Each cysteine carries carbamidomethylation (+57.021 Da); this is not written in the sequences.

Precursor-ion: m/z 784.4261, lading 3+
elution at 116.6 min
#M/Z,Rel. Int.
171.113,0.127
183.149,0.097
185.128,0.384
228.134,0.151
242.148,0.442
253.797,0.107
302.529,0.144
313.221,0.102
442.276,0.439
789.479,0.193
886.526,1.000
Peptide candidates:
#1 LAGVADMGFDVLYLPPIHPIGR | weak, 60%
Precursor neutral mass: 2350.256 Da
Annotation: 171.113 -> internal VA | 185.128 -> b2 | 228.134 -> internal AGV | 242.148 -> b3 | 442.276 -> y4 | 789.479 -> y7 | 886.526 -> y8

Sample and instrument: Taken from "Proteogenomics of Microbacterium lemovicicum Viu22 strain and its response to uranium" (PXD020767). Species: Microbacterium sp. LEw-1055. Sample conditions: strain: Viu22. The digesting enzyme was trypsin. Spectra from Q Exactive HF.